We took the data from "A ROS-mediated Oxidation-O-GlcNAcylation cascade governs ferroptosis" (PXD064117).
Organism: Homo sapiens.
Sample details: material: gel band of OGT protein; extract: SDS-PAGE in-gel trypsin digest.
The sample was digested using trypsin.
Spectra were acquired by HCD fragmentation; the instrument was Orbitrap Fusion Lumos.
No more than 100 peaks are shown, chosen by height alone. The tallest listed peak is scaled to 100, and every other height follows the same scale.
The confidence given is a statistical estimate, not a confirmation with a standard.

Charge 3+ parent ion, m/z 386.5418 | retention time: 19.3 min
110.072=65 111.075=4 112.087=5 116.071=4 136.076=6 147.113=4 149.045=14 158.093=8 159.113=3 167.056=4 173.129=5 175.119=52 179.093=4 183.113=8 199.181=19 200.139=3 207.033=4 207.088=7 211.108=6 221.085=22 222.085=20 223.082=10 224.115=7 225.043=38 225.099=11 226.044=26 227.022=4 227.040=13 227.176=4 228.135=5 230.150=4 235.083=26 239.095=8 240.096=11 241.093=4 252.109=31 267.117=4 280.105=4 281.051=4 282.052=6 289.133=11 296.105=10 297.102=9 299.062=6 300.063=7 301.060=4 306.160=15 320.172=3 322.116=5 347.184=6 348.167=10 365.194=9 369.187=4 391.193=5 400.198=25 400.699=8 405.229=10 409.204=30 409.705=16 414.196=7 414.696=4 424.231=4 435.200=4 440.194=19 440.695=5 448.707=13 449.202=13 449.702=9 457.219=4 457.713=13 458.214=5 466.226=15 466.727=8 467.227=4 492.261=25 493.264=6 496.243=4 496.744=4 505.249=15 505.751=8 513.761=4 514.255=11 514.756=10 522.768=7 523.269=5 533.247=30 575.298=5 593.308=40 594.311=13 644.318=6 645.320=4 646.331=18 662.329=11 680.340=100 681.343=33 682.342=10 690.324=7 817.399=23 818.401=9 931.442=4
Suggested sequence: ILNHSTSVMR
Certainty: 99%
Formula: C48H84N16O15S
Calculated monoisotopic mass: 1156.6023 Da
Precursor error: +1.1 ppm
Explained intensity: 58%
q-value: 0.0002
Organism: Homo sapiens
Observed mass: 1156.604 Da
Fragment ions: 175.12 -> y1; 306.16 -> y2; 405.23 -> y3; 492.26 -> y4; 593.31 -> y5; 680.34 -> y6; 817.40 -> y7; 409.20 -> y7++; 931.44 -> y8; 466.23 -> y8++; 522.77 -> y9++; 227.18 -> b2; 158.09 -> y1-NH3; 289.13 -> y2-NH3; 575.30 -> y5-H2O; 662.33 -> y6-H2O; 400.20 -> y7-H2O++; 457.22 -> y8-H2O++; 457.71 -> y8-NH3++; 513.76 -> y9-H2O++; 514.26 -> y9-NH3++; 199.18 -> a2; 200.14 -> int. LN-CO; 207.09 -> int. HS-H2O; 224.12 -> int. NH-CO; 225.10 -> int. HS; 228.14 -> int. LN; 252.11 -> int. NH; 365.19 -> int. LNH; 110.07 -> imm H; 112.09 -> imm R-NH3; 111.08 -> imm H 13C; 400.70 -> y7-H2O++ 13C; 409.71 -> y7++ 13C; 458.21 -> y8-NH3++ 13C; 466.73 -> y8++ 13C; 467.23 -> y8++ 13C2; 493.26 -> y4 13C; 514.76 -> y9-NH3++ 13C; 523.27 -> y9++ 13C; 594.31 -> y5 13C; 681.34 -> y6 13C; 682.34 -> y6 13C2; 818.40 -> y7 13C